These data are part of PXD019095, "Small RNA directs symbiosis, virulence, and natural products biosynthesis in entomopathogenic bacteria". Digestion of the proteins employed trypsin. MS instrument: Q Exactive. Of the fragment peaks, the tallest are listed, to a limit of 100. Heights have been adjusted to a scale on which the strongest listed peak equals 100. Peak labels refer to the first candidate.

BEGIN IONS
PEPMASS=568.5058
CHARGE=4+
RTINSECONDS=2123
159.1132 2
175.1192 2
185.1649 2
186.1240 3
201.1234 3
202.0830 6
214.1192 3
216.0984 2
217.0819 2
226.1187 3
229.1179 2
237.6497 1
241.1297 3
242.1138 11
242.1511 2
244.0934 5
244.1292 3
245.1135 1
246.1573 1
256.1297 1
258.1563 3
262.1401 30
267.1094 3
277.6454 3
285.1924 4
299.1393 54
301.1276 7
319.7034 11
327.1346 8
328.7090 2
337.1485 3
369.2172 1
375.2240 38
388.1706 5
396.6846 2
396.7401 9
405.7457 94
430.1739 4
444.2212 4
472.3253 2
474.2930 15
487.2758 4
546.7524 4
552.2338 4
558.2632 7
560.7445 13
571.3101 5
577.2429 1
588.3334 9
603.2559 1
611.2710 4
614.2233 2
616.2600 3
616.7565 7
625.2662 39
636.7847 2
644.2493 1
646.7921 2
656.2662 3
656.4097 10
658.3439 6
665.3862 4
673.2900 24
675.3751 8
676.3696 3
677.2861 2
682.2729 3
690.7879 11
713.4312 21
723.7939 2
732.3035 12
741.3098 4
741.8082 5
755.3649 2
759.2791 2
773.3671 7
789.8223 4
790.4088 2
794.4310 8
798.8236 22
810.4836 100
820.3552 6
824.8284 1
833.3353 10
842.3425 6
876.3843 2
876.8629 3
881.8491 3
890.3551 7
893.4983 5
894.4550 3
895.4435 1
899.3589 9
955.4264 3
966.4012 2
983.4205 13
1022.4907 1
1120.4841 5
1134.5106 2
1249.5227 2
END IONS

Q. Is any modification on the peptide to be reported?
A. None.

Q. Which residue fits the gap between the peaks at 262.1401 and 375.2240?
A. The difference is 113.0839, which corresponds to leucine or isoleucine (L/I), residue mass 113.0841.

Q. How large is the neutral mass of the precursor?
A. The calculation (m/z − 1.00728) × 4 returns 2269.994 Da.

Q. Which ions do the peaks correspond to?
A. 262.1401 [y2]; 375.2240 [y3]; 474.2930 [y4]; 237.6497 [y4^2]; 588.3334 [y5]; 1022.4907 [y9]; 258.1563 [b2]; 444.2212 [b4]; 558.2632 [b5]; 673.2900 [b6]; 337.1485 [b6^2]; 820.3552 [b7]; 983.4205 [b8]; 1120.4841 [b9]; 560.7445 [b9^2]; 1249.5227 [b10]; 625.2662 [b10^2]; 690.7879 [b11^2]; 741.3098 [b12^2]; 798.8236 [b13^2]; 842.3425 [b14^2]; 899.3589 [b15^2]; 244.1292 [y2-H2O]; 245.1135 [y2-NH3]; 571.3101 [y5-NH3]; 658.3439 [y6-NH3]; 773.3671 [y7-NH3]; 241.1297 [b2-NH3]; 656.2662 [b6-NH3]; 966.4012 [b8-NH3]; 552.2338 [b9-NH3^2]; 616.2600 [b10-H2O^2]; 616.7565 [b10-NH3^2]; 682.2729 [b11-NH3^2]; 732.3035 [b12-H2O^2]; 789.8223 [b13-H2O^2]; 833.3353 [b14-H2O^2]; 890.3551 [b15-H2O^2]; 955.4264 [a8]; 186.1240 [NV-CO internal]; 201.1234 [LD-CO internal]; 202.0830 [SN internal]; 214.1192 [NV internal]; 217.0819 [TD internal]; 229.1179 [LD internal]; 267.1094 [HE internal]; 301.1276 [YH internal]; 430.1739 [YHE internal]; 577.2429 [FYHE internal]; 741.8082 [b12^2 M+1]

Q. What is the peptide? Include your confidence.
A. TREGNDFYHEMTDSNVLDK - very high, 99%

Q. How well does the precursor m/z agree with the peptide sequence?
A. The calculated m/z is 568.5050, so the error is +1.4 ppm.